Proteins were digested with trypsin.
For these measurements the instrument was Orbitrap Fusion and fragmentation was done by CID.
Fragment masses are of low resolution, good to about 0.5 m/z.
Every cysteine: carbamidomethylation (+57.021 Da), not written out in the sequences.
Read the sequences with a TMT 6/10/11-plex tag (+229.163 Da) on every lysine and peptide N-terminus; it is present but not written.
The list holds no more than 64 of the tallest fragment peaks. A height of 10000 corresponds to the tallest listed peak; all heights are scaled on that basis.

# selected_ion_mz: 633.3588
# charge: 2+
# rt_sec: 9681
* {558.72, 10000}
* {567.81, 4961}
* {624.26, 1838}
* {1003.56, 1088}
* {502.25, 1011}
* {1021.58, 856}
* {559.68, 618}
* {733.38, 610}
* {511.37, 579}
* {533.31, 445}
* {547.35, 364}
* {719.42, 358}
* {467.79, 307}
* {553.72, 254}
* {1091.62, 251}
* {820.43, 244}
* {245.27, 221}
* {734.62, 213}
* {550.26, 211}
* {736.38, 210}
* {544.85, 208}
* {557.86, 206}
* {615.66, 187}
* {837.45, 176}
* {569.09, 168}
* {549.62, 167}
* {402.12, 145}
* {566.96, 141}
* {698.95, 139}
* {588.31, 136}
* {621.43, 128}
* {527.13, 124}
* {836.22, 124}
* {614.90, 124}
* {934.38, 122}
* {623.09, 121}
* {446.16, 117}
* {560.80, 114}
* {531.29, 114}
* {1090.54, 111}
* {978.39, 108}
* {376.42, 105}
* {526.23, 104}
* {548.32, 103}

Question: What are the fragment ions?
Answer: 245.27 y2 +IL, 533.31 y6, 719.42 y7 +W, 547.35 b3 +FAV, 733.38 b4 +W, 820.43 b5 +S, 1021.58 b8 +GGS, 1003.56 b8-H2O, 624.26 parent-H2O^2, 548.32 b3 isotope

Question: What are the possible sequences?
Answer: FAVWSGGSIL
Confidence: near certain
Other possibilities: none close